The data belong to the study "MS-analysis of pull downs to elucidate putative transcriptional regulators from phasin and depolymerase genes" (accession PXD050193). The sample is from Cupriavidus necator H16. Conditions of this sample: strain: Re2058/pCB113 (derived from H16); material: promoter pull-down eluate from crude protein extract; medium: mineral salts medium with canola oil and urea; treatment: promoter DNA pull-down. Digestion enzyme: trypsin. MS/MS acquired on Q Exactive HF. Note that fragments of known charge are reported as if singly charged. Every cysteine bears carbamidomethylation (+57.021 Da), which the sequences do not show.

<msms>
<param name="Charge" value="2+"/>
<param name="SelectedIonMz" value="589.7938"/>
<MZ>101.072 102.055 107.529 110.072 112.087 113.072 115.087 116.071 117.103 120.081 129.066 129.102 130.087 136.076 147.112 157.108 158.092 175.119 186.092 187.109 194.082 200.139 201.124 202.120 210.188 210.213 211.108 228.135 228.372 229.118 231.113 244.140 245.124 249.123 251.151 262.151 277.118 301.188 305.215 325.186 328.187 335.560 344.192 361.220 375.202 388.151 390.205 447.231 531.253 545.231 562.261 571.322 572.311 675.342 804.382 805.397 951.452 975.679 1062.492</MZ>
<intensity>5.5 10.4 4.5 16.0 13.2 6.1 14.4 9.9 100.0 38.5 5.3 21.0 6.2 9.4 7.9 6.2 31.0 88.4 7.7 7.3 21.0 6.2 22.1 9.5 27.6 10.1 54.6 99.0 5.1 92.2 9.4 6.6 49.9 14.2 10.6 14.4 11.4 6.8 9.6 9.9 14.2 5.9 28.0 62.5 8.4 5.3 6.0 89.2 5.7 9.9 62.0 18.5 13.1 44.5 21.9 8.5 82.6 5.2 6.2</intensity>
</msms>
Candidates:
1) VQFELN(deam)GQSR - 0.99
Precursor mass error: +0.3 ppm
Bonds covered: 8 of 9
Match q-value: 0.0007
Source protein: Pyruvate carboxylase (pyc, Q0KC80)
Location: 1061-1070
Taxon: Cupriavidus necator
Residues whose order the peaks leave open: V1-Q2
Labelled peaks: 101.072 -> immonium Q; 102.055 -> immonium E; 112.087 -> immonium R-NH3; 120.081 -> immonium F; 157.108 -> y1-H2O+; 158.092 -> y1-NH3+; 175.119 -> y1+; 200.139 -> a2+; 201.124 -> int. LN(deam)-CO; 211.108 -> b2-NH3+; 228.135 -> b2+; 229.118 -> int. LN(deam); 244.140 -> y2-H2O+; 245.124 -> y2-NH3+; 249.123 -> int. FE-CO; 262.151 -> y2+; 277.118 -> int. FE; 375.202 -> b3+; 390.205 -> y3+; 447.231 -> y4+; 531.253 -> y9-H2O++; 545.231 -> y5-NH3+; 562.261 -> y5+; 675.342 -> y6+; 804.382 -> y7+; 951.452 -> y8+; 1062.492 -> y9-NH3+